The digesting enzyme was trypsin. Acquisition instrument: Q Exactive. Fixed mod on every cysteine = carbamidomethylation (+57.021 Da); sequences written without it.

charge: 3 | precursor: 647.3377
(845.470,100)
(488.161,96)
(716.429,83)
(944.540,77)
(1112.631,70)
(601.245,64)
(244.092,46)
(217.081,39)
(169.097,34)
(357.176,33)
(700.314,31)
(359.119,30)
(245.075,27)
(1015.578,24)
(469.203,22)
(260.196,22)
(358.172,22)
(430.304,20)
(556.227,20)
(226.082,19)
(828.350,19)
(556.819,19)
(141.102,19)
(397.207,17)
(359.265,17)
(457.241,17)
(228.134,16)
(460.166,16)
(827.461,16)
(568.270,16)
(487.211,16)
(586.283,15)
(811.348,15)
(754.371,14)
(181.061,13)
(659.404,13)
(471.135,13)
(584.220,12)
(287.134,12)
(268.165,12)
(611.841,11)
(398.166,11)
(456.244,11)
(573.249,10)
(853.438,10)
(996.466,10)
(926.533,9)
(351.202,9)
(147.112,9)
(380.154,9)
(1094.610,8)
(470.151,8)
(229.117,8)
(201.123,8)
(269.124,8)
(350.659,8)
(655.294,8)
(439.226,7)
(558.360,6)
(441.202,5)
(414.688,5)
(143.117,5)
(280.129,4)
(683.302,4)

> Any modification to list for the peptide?
No, nothing to report.

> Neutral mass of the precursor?
Mass (neutral) 1938.991 Da, computed as (m/z − 1.00728) × 3.

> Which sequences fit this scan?
DENEIVQPAVEGTQAVLK - secure

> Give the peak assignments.
141.102 internal PA-CO, 147.112 y1, 169.097 internal PA, 201.123 internal VE-CO, 217.081 a2, 226.082 internal EN-H2O, 228.134 internal VQ, 229.117 internal VE, 244.092 internal EN, 245.075 b2, 260.196 y2, 268.165 internal PAV, 269.124 internal GTQ-H2O, 287.134 internal GTQ, 357.176 internal NEI, 358.172 internal GTQA, 359.119 b3, 359.265 y3, 397.207 internal PAVE, 430.304 y4, 456.244 internal NEIV, 460.166 a4, 470.151 b4-H2O, 471.135 b4-NH3, 488.161 b4, 556.819 y11++, 558.360 y5, 573.249 a5, 584.220 b5-NH3, 601.245 b5, 611.841 y12-H2O++, 659.404 y6, 700.314 b6, 716.429 y7, 811.348 b7-NH3, 827.461 y8-H2O, 845.470 y8, 926.533 y9-H2O, 944.540 y9, 996.466 b9, 1015.578 y10, 1094.610 y11-H2O, 1112.631 y11